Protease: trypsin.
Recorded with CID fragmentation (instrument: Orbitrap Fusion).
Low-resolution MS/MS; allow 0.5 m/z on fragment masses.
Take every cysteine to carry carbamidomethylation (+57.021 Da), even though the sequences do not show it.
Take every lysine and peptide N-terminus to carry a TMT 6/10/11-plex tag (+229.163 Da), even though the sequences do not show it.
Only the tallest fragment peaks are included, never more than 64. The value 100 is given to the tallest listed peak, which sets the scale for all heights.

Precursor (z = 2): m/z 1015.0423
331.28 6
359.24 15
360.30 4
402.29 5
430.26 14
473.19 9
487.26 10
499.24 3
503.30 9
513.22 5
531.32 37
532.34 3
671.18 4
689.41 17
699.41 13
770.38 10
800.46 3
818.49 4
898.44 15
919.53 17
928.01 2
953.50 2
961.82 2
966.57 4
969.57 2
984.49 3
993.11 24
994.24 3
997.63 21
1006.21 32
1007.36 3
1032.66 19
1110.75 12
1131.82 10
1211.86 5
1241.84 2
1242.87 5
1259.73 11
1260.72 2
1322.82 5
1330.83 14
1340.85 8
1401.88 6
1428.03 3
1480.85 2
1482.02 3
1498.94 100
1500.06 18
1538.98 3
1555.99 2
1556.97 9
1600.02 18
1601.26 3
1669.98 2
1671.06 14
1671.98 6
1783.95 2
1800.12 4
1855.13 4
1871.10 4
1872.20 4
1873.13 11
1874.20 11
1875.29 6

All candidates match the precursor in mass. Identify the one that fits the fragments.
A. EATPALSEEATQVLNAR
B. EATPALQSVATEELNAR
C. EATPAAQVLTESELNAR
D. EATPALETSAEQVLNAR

Answer: C

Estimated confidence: 99%
Interpreted peaks:
mz,ion
473.19,y4
689.41,y6
818.49,y7
919.53,y8
1032.66,y9
1131.82,y10
1259.73,y11
1330.83,y12
1401.88,y13
1498.94,y14
1600.02,y15
1671.06,y16
359.24,b1
430.26,b2
531.32,b3
699.41,b5
770.38,b6
898.44,b7
997.63,b8
1110.75,b9
1211.86,b10
1340.85,b11
1428.03,b12
1556.97,b13
1669.98,b14
1783.95,b15
1855.13,b16
1241.84,y11-H2O
1480.85,y14-H2O
513.22,b3-H2O
1322.82,b11-H2O
1538.98,b13-H2O
331.28,a1
402.29,a2
503.30,a3
969.57,a8
1006.21,parent-H2O++
532.34,b3 13C
1260.72,y11 13C
1500.06,y14 13C
1671.98,y16 13C